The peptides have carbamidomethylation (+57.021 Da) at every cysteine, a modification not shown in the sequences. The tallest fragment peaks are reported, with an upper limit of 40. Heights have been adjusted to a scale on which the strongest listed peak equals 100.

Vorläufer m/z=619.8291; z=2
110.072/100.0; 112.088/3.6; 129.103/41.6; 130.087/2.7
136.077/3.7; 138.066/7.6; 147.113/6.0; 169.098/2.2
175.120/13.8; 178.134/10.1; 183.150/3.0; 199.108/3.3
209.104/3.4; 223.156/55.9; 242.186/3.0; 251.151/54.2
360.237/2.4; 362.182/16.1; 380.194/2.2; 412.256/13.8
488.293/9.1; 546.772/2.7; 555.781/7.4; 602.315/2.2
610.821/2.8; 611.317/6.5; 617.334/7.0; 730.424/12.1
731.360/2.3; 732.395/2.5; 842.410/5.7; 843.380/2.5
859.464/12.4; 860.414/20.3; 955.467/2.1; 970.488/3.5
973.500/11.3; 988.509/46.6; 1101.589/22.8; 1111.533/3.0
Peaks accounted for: 147.11 is y(1) +K; 360.24 is y(3) +GR; 488.29 is y(4) +Q; 617.33 is y(5) +E; 730.42 is y(6) +L; 859.46 is y(7) +E; 988.51 is y(8) +E; 1101.59 is y(9) +L; 251.15 is b(2) +HL; 380.19 is b(3) +E; 546.77 is b(9)++; 129.10 is y(1)-H2O; 130.09 is y(1)-NH3; 970.49 is y(8)-H2O; 362.18 is b(3)-H2O; 223.16 is a(2); 610.82 is p-H2O++; 611.32 is p-NH3++; 110.07 is Imm-H; 112.09 is Imm-R-NH3
Assignment: HLEELEQGRK 0.99
Monoisotopic mass: 1237.6415 Da
Mass error: +1.7 ppm
Intensity explained: 77%
Bond coverage: 8 of 9
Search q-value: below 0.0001
Protein: Glucose-6-phosphate 1-dehydrogenase (NCU09111, Q7RV86)
Residues whose order the peaks leave open: G8-R9

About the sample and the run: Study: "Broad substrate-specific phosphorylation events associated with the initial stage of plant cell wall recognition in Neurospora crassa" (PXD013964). Sample species: Neurospora crassa. Recorded for this sample: strain: FGSC 2489; genotype: wild type; medium: Vogel's salts, pre-grown on 2% sucrose; treatment: D-xylose; dose: 2 mM; time: 2 minute. Protease: trypsin. Analysis was carried out on Q Exactive.